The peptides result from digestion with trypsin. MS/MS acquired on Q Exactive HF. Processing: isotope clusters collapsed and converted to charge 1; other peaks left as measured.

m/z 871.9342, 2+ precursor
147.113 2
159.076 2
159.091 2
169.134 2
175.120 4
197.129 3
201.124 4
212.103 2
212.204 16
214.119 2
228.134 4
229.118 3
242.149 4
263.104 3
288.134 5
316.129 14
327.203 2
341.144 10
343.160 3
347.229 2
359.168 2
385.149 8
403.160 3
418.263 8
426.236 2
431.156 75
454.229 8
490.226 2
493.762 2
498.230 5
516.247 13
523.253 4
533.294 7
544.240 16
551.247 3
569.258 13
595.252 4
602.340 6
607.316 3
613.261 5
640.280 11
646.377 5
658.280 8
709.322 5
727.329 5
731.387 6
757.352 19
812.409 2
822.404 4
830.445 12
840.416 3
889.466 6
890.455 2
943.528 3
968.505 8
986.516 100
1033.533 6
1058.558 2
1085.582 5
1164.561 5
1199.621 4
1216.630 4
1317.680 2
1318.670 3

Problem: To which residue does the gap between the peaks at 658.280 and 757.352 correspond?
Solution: The spacing of 99.072 matches valine (V), whose residue mass is 99.068.

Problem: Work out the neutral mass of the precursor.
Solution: 1741.854 Da, found by subtracting 1.00728 from the m/z and multiplying the difference by 2.

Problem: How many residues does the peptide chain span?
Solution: 17 amino acid residues.

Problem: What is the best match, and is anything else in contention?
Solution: (-17.03)-QGFDLNVPGGEIDASLK
Confidence: very high
Close rivals: -

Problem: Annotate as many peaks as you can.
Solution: 147.113 is y1; 159.076 is int. AS; 169.134 is int. VP-CO; 197.129 is int. VP; 201.124 is int. SL; 212.103 is int. PGG; 214.119 is int. NV; 228.134 is int. LN; 229.118 is int. DL; 263.104 is int. FD; 288.134 is a3; 316.129 is b3; 327.203 is int. LNV; 341.144 is int. PGGE; 343.160 is int. DLN; 347.229 is y3; 403.160 is a4; 418.263 is y4; 431.156 is b4; 454.229 is int. PGGEI; 490.226 is int. FDLN; 493.762 is y10^2+; 516.247 is a5; 533.294 is y5; 544.240 is b5; 569.258 is int. PGGEID; 640.280 is b6-H2O; 646.377 is y6; 658.280 is b6; 757.352 is b7; 889.466 is y9; 968.505 is y10-H2O; 986.516 is y10; 1085.582 is y11; 1199.621 is y12

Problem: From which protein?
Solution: Neuroblast differentiation-associated protein AHNAK (AHNAK, Q09666), residues 5040 to 5056.